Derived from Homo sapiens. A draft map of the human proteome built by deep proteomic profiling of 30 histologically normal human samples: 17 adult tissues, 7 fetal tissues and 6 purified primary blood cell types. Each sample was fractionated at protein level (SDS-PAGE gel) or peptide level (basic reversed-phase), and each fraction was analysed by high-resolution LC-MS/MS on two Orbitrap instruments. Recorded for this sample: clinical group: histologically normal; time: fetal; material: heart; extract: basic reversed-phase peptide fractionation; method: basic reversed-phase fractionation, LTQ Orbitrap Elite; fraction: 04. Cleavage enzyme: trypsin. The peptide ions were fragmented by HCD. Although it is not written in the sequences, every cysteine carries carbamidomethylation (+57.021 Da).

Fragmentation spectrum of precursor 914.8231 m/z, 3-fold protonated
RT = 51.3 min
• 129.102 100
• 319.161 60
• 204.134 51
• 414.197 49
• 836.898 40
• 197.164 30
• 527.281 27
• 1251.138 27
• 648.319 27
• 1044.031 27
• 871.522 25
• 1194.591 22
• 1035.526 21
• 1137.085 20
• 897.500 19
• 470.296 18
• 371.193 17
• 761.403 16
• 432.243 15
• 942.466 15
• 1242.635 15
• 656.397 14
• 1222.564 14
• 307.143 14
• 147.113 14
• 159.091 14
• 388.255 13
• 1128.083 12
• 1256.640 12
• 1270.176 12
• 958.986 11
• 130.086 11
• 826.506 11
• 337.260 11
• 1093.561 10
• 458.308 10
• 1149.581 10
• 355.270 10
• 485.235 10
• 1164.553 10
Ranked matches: {"KILDSVGIEADDDRLNKVISELN[Deamidated]GK": "confident, 99%"}
Elemental formula: C117H200N32O43
Calculated monoisotopic mass: 2741.4447 Da
Mass error: +1.0 ppm
Intensity explained: 65%
Backbone bonds with an ion: 13 of 24
Protein match: Large ribosomal subunit protein P2 (RPLP2, P05387)
Taxon: Homo sapiens
Ion assignments:
y1-H2O	129.102
y1-NH3	130.086
y1	147.113
y2	204.134
y3	319.161
b3-H2O	337.260
b3	355.270
internal-GIEA	371.193
y4	432.243
b4	470.296
y6	648.319
b6	656.397
y7	761.403
b8	826.506
y17^2	958.986
y19-NH3^2	1035.526
y19^2	1044.031
y20^2	1093.561
y21-H2O^2	1128.083
y21^2	1137.085
y22^2	1194.591
y23-NH3^2	1242.635
y23^2	1251.138
b12	1256.640
b23^2	1270.176